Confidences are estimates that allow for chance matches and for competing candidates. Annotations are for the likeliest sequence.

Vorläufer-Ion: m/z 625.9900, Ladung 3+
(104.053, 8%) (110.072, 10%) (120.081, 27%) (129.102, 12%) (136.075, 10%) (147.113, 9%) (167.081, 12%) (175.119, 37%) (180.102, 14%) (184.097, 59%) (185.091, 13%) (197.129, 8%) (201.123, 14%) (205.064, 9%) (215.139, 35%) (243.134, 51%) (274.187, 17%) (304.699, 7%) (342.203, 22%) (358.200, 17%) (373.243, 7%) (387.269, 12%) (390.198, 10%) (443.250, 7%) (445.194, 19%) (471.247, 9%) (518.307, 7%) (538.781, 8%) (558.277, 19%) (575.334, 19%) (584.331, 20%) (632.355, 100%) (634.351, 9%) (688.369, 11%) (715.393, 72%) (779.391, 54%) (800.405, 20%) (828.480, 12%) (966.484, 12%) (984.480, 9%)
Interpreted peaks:
mz,ion
104.05,imm M
167.08,int(PS-H2O)
175.12,y1
185.09,int(PS)
201.12,int(SI)
205.06,int(M(ox)G)
215.14,a2
243.13,b2
274.19,y2
342.20,int(IK(succ))
358.20,y7-CH4SO^2
387.27,y3
390.20,y7^2
443.25,int(IK(succ)T)
445.19,int(K(succ)TD)
471.25,int(EIK(succ))
518.31,y4
538.78,y10^2
558.28,int(IK(succ)TD)
575.33,y5
584.33,b4
632.36,y6
715.39,y7-CH4SO
779.39,y7
800.41,b6
828.48,y8-CH4SO
966.48,b8-H2O
984.48,b8
Candidates:
1. LEIK(succ)TDPSIM(ox)GGMIVR [firm, 99%]
Modifications: succinylation on K4 and oxidation on M10 | Chemical formula: C80H138N20O27S2 | Calculated mass: 1874.9482 Da | Error: -0.0 ppm | Share of listed intensity explained: 78% | Bond coverage: 11 of 15 | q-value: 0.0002 | Protein match: ATP synthase peripheral stalk subunit OSCP, mitochondrial (Atp5po, Q9DB20) | Location: 173-188 | Taxon: Mus musculus | Precursor neutral mass: 1874.948 Da | Order not shown by the fragments: L1-E2, I3-K4, T5-D6, P7-S8

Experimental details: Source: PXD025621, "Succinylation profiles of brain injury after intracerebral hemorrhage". The sample was sourced from Mus musculus. Sample conditions: strain: C57BL/6; material: brain tissue; treatment: sham (saline injection); time: 3 days after surgery; extract: succinyllysine-enriched peptides. Digestion enzyme: trypsin. These are HCD spectra acquired on Q Exactive HF.